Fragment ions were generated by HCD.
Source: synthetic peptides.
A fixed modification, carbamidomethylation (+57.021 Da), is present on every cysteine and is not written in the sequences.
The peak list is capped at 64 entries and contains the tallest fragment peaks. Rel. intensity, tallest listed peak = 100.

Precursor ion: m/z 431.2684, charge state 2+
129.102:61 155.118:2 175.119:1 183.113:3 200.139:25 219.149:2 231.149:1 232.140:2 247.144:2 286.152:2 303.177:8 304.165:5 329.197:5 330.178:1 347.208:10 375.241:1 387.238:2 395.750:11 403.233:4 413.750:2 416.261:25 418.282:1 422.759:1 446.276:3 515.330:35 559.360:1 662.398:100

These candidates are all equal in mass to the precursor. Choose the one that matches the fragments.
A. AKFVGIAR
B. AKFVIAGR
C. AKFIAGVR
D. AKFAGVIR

Answer: B

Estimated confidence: confident
Assignments: 175.119 -> y1+; 232.140 -> y2+; 303.177 -> y3+; 416.261 -> y4+; 515.330 -> y5+; 662.398 -> y6+; 395.750 -> y7++; 200.139 -> b2+; 347.208 -> b3+; 446.276 -> b4+; 559.360 -> b5+; 286.152 -> y3-NH3+; 387.238 -> y7-NH3++; 183.113 -> b2-NH3+; 329.197 -> b3-H2O+; 330.178 -> b3-NH3+; 418.282 -> a4+; 422.759 -> precursor-NH3++; 219.149 -> int. FV-CO; 247.144 -> int. FV; 375.241 -> int. KFV